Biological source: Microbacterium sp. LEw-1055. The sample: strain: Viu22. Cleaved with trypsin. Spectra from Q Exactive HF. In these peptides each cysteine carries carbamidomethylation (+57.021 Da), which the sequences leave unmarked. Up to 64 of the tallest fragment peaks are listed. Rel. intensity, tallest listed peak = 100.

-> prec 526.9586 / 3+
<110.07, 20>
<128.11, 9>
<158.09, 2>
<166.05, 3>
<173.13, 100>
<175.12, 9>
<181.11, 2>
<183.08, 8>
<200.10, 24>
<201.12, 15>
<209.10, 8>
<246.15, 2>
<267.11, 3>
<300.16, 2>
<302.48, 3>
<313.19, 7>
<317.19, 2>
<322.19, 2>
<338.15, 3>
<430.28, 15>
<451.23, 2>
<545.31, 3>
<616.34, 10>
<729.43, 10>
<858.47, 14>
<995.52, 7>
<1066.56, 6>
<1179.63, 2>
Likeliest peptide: SIAQIAHEIADLAAR
P(correct): 99%
Could also be: none close
Mods: none; Molecular formula: C68H115N21O22; Monoisotopic mass: 1577.8526 Da; Precursor mass error: +0.9 ppm; Intensity explained: 92%; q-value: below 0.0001
Peak identities: {"175.12": "y1", "246.15": "y2", "317.19": "y3", "430.28": "y4", "545.31": "y5", "616.34": "y6", "729.43": "y7", "858.47": "y8", "995.52": "y9", "1066.56": "y10", "1179.63": "y11", "201.12": "b2", "158.09": "y1-NH3", "300.16": "y6-NH3^2", "173.13": "a2", "181.11": "internal-AH-CO", "200.10": "internal-AQ", "209.10": "internal-AH", "267.11": "internal-HE", "313.19": "internal-IAQ", "322.19": "internal-IAH", "338.15": "internal-AHE", "451.23": "internal-IAHE", "110.07": "H immonium"}